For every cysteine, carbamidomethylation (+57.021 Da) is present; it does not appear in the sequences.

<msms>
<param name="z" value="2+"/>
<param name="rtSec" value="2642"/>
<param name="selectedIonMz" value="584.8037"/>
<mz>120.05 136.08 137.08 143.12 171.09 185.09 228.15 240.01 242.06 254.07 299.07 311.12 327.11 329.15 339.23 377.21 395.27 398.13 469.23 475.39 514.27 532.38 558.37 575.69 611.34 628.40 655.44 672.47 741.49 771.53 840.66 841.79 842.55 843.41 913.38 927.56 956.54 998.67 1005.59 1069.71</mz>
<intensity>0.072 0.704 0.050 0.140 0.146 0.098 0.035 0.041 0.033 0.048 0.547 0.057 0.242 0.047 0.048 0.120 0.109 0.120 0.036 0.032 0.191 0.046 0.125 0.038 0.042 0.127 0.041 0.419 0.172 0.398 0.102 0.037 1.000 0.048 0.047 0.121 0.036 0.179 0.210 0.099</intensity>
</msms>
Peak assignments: y1 at 185.09, a2 at 299.07, b2 at 327.11, y3-H2O at 377.21, y3 at 395.27, b3 at 398.13, a4 at 469.23, y4 at 558.37, b5 at 611.34, y5-NH3 at 655.44, y5 at 672.47, y6 at 771.53, y7 at 842.55, a8 at 956.54, y8 at 1005.59
Suggested sequence: YYAVNYPLR(+10)
Chance of being right: 99%
Other possibilities: none close
Modified residues: a heavy SILAC label on R9 | Chemical formula: C50[13C]6H79N9[15N]4O14 | Calculated monoisotopic mass: 1167.5952 Da | Share of listed intensity explained: 57% | Cleavages seen: 7 of 8 | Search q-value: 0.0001 | Measured neutral mass: 1167.593 Da

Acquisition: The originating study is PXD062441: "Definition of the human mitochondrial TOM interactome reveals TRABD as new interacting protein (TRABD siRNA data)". Species sampled: Homo sapiens. Sample conditions: strain: HEK293 Flp-In T-REx; material: whole cell lysate; medium: SILAC DMEM high glucose with 10% dialyzed FBS; time: 72 h after siRNA transfection; silac mix: TRABD siRNA versus non-targeting siRNA. Peptides were generated by digestion with trypsin. The fragmentation method was HCD, and the measurements were made on Orbitrap Ascend. MS2 resolution: low (0.5 m/z tolerance).